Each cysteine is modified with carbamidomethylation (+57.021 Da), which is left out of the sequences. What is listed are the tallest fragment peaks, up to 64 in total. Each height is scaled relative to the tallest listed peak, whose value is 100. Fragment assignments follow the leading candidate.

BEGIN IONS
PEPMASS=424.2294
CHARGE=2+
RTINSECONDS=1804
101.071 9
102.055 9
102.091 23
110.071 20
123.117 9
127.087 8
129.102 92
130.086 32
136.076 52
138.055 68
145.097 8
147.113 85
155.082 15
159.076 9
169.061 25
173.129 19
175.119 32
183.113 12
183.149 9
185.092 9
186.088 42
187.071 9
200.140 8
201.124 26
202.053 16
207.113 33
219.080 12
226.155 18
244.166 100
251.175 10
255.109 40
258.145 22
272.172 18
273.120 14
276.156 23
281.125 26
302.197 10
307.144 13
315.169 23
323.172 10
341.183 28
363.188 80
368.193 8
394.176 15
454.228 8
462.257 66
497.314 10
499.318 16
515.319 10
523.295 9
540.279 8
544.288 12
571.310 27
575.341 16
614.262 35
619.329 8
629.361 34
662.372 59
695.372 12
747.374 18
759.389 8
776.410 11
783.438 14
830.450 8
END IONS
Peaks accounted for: y1 at 147.113; y2 at 276.156; y3 at 363.188; y4 at 462.257; y5 at 575.341; y6 at 662.372; y7 at 776.410; b2 at 186.088; b3 at 273.120; y1-H2O at 129.102; y1-NH3 at 130.086; y2-H2O at 258.145; y7-NH3 at 759.389; b2-NH3 at 169.061; b3-H2O at 255.109; b4-H2O at 368.193; int(NSL) at 315.169; imm(E) at 102.055
Candidate sequences:
1) ANSLVSEK	secure, 99%
Mods: none
Chemical formula: C35H62N10O14
Calculated mass: 846.4447 Da
Error: -0.5 ppm
Matched intensity: 43%
Backbone bonds with an ion: 7 of 7
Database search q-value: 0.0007
Protein: Cilia- and flagella-associated protein 58 central coiled coil domain-containing protein (g.34947, A0A1B6ES40)
Location: 418-425
Residues whose order the peaks leave open: none

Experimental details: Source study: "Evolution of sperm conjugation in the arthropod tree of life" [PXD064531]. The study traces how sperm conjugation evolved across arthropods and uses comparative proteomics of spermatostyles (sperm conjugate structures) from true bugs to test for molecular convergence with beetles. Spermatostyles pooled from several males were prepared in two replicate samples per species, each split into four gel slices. Recorded for this sample: organism: Cuerna striata; material: spermatostyles (pooled from several males); extract: SDS-PAGE gel slice, in-gel tryptic digest; fraction: gel slice 2. The proteins had been digested by trypsin. The instrument in this experiment was Orbitrap Fusion Lumos.